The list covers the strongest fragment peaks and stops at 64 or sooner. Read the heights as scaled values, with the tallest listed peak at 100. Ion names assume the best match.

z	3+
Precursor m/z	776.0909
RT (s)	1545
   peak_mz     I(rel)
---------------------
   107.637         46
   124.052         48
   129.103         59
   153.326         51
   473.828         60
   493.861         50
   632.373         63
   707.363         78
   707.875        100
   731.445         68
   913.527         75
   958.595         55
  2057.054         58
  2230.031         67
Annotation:
- y(5)+, 632.373
- y(6)+ +V, 731.445
- y(12)++, 707.363
- b(9)+, 913.527
- y(1)-H2O+, 129.103
Best hit: KATATIVIDPNDEQVVTDRLK (confidence 60%)

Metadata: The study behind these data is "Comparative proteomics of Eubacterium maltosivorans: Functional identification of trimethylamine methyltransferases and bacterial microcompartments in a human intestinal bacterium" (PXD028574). Taxon: Eubacterium maltosivorans. The sample: material: cells; medium: basal medium with 2.5 g/L peptone and 2.5 g/L yeast extract; treatment: betaine; dose: 20 mM; time: late exponential phase. Digest: trypsin. Which instrument and fragmentation? Orbitrap Exploris 480 and HCD.